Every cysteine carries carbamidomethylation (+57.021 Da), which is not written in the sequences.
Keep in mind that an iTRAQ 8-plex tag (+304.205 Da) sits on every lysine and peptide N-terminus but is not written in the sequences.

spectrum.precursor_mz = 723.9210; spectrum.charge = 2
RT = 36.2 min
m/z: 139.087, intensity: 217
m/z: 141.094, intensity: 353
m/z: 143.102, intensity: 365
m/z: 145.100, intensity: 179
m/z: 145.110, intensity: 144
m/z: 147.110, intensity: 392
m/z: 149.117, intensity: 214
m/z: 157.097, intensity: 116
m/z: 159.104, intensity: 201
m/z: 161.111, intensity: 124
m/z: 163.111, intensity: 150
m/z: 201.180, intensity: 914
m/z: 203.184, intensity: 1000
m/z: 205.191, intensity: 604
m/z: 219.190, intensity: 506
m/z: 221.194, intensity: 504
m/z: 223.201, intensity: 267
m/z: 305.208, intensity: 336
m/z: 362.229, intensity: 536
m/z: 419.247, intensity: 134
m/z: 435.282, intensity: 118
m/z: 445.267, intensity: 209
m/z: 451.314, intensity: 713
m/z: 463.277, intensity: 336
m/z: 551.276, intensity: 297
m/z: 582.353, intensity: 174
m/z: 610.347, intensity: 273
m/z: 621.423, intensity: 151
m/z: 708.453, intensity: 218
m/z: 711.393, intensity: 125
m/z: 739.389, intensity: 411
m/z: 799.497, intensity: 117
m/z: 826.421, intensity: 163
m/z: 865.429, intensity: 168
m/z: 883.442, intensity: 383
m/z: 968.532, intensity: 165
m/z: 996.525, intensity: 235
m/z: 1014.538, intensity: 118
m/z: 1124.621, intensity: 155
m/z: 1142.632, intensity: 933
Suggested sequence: GTFESGLK, secure
Precursor error: -4.5 ppm; Matched intensity: 35%; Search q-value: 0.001; Neutral mass: 1445.827 Da
Fragment assignments: 362.229 -> b1, 419.247 -> y5++, 435.282 -> a2, 445.267 -> b2-H2O, 451.314 -> y1, 463.277 -> b2, 582.353 -> a3, 610.347 -> b3, 621.423 -> y3, 708.453 -> y4, 711.393 -> a4, 739.389 -> b4, 826.421 -> b5, 865.429 -> b6-H2O, 883.442 -> b6, 968.532 -> a7, 996.525 -> b7

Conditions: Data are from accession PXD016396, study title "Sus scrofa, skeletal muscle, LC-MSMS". The analysed material came from Sus scrofa domesticus. Sample conditions: run type: fraction series; strain: Duroc x Landrace x Large White crossbred; material: longissimus dorsi skeletal muscle; multiplexed diets: control (1.31% lysine), lysine deficiency (0.83% lysine), lysine rescue, pooled reference; fraction: 12. The protease used was trypsin. Instrument used: Orbitrap Fusion. Fragmentation used: HCD.